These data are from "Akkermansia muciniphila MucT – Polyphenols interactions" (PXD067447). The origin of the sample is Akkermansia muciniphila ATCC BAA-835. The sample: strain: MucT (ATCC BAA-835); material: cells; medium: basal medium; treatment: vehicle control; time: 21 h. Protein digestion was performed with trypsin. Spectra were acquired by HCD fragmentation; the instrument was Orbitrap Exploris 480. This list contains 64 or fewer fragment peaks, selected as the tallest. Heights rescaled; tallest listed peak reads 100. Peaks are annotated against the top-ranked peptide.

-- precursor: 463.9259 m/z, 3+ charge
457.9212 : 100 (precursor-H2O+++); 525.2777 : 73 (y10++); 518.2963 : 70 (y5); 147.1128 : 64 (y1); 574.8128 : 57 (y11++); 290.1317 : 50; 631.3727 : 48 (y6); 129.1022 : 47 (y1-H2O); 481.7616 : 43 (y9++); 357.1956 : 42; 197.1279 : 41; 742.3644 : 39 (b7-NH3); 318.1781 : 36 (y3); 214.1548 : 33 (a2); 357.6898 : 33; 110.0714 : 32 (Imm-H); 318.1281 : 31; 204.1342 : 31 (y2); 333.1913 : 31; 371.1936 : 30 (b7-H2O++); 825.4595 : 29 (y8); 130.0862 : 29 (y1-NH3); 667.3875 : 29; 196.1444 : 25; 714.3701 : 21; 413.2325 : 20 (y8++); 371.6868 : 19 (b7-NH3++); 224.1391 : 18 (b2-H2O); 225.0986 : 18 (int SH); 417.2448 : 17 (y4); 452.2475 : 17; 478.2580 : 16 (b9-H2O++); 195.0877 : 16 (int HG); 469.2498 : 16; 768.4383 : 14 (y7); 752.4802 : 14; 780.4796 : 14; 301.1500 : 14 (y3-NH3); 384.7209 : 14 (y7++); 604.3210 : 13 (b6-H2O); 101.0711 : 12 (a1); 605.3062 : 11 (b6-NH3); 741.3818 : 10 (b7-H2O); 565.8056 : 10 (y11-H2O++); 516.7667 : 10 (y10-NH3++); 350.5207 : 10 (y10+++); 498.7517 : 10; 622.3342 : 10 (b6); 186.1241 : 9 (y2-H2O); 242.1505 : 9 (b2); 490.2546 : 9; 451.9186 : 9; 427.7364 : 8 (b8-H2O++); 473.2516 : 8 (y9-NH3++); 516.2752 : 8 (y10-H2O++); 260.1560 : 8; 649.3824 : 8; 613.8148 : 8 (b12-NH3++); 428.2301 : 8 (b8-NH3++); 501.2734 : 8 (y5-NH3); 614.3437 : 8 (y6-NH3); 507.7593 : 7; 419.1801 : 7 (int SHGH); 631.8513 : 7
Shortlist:
#1 QLVSHGHITVNGK 0.99
Molecular formula: C60H100N20O18 | Theoretical neutral mass: 1388.7524 Da | Precursor error: +2.5 ppm | Share of listed intensity explained: 72% | Cleavages seen: 11 of 12 | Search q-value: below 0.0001 | Protein match: Small ribosomal subunit protein uS4 (rpsD, B2UNG3) | Organism: Akkermansia muciniphila | Order taken from the database: Q1-L2